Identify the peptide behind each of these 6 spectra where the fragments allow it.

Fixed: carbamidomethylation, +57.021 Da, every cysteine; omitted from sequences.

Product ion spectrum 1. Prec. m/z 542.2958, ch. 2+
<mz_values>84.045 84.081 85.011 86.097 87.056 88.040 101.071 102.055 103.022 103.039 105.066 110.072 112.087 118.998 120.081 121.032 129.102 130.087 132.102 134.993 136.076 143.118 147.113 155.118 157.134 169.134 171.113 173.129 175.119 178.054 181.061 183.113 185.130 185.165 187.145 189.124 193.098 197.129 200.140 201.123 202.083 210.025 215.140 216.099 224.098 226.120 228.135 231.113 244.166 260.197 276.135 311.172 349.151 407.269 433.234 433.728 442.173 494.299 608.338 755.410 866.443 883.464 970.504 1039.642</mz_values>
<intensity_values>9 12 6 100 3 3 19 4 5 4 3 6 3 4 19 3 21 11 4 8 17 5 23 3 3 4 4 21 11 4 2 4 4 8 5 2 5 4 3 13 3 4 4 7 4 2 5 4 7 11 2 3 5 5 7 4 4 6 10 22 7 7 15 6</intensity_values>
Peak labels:
147.113,y1 +K
260.197,y2 +L
407.269,y3 +F
494.299,y4 +S
608.338,y5 +N
755.410,y6 +F
883.464,y7 +Q
970.504,y8 +S
201.123,b2 +LS
129.102,y1-H2O
130.087,y1-NH3
866.443,y7-NH3
433.234,y7-H2O^2
433.728,y7-NH3^2
183.113,b2-H2O
311.172,b3-H2O
173.129,a2
202.083,internal NS
216.099,internal SQ
276.135,internal QF
349.151,internal FNS
84.045,imm. Q-NH3
84.081,imm. K-NH3
86.097,imm. L/I
87.056,imm. N
101.071,imm. Q
120.081,imm. F
Leading candidate: LSQFNSFLK
Reliability: secure
Calculated mass: 1082.5760 Da

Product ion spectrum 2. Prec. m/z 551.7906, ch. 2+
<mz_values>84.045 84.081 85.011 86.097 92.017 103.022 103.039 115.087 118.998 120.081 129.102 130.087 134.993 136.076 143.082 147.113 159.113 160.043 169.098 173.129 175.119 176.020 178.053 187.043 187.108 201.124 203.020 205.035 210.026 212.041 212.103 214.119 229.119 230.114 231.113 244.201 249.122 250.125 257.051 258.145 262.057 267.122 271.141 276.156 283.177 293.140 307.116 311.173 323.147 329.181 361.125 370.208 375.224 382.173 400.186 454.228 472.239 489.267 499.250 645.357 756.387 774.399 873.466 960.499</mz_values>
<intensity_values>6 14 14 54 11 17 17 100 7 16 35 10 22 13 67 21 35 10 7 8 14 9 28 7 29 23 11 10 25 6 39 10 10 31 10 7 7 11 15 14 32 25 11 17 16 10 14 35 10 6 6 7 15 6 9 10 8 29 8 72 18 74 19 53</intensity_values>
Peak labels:
147.113,y1 +K
645.357,y6
774.399,y7 +E
187.108,b2 +SV
258.145,b3 +A
329.181,b4 +A
129.102,y1-H2O
130.087,y1-NH3
756.387,y7-H2O
169.098,b2-H2O
311.173,b4-H2O
159.113,a2
400.186,internal AAEQ
84.045,imm. E-H2O
84.081,imm. K-NH3
Leading candidate: SVAAEQDGVVK
Reliability: secure
Calculated mass: 1101.5666 Da

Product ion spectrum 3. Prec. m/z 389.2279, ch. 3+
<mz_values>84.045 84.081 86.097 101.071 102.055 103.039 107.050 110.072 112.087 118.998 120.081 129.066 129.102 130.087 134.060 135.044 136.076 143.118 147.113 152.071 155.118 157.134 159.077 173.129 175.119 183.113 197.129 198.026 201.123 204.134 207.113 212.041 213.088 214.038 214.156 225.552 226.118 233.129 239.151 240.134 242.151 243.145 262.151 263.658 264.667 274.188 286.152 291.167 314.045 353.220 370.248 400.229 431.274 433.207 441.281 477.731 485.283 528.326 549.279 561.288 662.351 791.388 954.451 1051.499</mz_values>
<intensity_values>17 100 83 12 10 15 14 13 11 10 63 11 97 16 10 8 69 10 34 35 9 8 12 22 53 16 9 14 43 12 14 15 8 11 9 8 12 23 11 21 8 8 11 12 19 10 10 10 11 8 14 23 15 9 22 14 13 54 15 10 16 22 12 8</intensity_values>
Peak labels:
147.113,y1 +K
528.326,y4 +RQP
264.667,y4^2
129.102,y1-H2O
130.087,y1-NH3
262.151,b6-H2O^2
84.045,imm. Q-NH3
84.081,imm. K-NH3
101.071,imm. Q
112.087,imm. R-NH3
Leading candidate: GGGGRRPRQPK
Reliability: uncertain

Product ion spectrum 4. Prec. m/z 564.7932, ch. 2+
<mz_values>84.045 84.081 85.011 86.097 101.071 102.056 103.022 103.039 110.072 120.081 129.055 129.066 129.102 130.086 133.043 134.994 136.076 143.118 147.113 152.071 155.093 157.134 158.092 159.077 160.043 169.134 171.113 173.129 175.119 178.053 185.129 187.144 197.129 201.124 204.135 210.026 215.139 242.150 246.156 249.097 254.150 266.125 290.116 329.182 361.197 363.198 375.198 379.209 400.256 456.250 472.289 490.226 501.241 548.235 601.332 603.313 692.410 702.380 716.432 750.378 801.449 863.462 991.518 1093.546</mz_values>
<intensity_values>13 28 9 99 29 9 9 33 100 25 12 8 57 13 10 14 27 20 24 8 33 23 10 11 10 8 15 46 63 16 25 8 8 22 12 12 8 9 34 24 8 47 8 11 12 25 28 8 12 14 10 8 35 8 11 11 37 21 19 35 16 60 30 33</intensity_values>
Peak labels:
175.119,y1 +R
246.156,y2 +A
375.198,y3 +E
490.226,y4 +D
603.313,y5 +L
750.378,y6 +F
863.462,y7 +I
991.518,y8 +Q
266.125,b2 +HQ
379.209,b3 +I
158.092,y1-NH3
249.097,b2-NH3
361.197,b3-H2O
242.150,internal QI
84.045,imm. E-H2O
86.097,imm. L/I
101.071,imm. Q
102.056,imm. E
110.072,imm. H
120.081,imm. F
Leading candidate: HQIFLDEAR
Reliability: secure
Calculated mass: 1127.5724 Da

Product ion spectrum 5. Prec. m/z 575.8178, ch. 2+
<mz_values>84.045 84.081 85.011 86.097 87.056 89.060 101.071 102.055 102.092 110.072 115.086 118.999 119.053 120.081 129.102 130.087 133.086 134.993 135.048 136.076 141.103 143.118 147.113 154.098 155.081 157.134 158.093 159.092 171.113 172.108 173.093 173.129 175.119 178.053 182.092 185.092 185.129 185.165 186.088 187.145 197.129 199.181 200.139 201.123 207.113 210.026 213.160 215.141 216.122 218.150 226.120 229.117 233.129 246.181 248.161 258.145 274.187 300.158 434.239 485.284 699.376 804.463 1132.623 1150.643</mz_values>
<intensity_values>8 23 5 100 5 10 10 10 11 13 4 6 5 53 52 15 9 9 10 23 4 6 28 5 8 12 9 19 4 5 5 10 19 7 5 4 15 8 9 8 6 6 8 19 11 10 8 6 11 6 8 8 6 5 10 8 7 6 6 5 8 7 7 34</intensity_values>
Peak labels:
147.113,y1 +K
248.161,y2 +T
434.239,y3 +W
804.463,y7
129.102,y1-H2O
130.087,y1-NH3
182.092,b2-H2O
699.376,b7-H2O
101.071,a1
172.108,a2
258.145,internal SGL
84.045,imm. Q-NH3
84.081,imm. K-NH3
86.097,imm. L/I
120.081,imm. F
159.092,imm. W
Leading candidate: QAFSGLLWTK
Reliability: probable
Calculated mass: 1149.6182 Da

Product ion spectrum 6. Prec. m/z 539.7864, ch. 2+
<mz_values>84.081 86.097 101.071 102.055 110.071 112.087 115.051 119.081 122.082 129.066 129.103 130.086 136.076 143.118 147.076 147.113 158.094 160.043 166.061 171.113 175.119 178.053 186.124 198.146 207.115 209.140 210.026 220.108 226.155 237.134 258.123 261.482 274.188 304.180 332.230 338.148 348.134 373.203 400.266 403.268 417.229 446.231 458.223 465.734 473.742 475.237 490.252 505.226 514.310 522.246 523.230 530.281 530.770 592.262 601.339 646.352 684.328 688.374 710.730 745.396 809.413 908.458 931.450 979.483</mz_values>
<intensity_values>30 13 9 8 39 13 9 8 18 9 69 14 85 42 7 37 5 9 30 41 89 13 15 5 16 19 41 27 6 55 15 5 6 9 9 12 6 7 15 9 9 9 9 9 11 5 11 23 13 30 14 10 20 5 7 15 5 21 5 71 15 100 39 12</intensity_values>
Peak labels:
175.119,y1 +R
400.266,y3 +PK
514.310,y4 +N
601.339,y5 +S
688.374,y6 +S
745.396,y7 +G
373.203,y7^2
908.458,y8 +Y
490.252,y9^2 +A
171.113,b2 +VA
158.094,y1-NH3
143.118,a2
84.081,imm. K-NH3
112.087,imm. R-NH3
136.076,imm. Y
Leading candidate: VAYGSSNPKR
Reliability: secure
Calculated mass: 1077.5567 Da

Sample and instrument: The study's record names Chlamydomonas reinhardtii and Saccharomyces cerevisiae. The proteins underwent trypsin digestion. Recorded on Q Exactive HF. Where isotope peaks gave a fragment's charge, it was converted to its singly charged m/z.